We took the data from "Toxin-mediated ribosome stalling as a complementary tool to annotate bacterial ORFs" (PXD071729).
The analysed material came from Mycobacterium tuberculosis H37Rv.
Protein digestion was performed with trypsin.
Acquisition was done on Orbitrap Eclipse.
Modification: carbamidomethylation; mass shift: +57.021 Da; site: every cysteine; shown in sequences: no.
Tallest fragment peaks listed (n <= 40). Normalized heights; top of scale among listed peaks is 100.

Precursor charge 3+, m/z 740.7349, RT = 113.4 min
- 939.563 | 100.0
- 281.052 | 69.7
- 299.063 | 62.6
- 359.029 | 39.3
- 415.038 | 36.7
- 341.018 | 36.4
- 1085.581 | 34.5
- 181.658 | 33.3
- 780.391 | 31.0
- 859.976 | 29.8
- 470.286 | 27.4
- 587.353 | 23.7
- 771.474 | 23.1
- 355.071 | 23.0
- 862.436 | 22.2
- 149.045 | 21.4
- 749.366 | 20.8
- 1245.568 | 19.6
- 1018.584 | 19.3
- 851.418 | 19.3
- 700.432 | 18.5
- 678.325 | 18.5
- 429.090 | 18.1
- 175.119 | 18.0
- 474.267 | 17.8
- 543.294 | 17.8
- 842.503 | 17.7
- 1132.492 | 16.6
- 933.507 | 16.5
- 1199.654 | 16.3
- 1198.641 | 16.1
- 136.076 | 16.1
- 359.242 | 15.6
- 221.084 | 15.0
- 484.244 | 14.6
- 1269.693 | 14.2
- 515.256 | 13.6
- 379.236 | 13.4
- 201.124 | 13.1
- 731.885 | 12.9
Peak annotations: 175.12 (y1 +R); 359.24 (y3 +AL); 474.27 (y4 +D); 587.35 (y5 +L); 700.43 (y6 +L); 771.47 (y7 +A); 842.50 (y8 +A); 939.56 (y9 +P); 470.29 (y9(2+)); 1198.64 (y12 +GSD); 1269.69 (y13 +A); 859.98 (y18(2+)); 484.24 (b5-18); 933.51 (b10-18); 379.24 (PPAL internal); 1199.65 (y12+i)
Best hit: VDSLSPPALAAGSDPAALLDALR
Probability correct: 0.99
Modifications: none | Protein match: Phenolphthiocerol/phthiocerol polyketide synthase subunit B (ppsB, P9WQE5) | Measured neutral mass: 2219.183 Da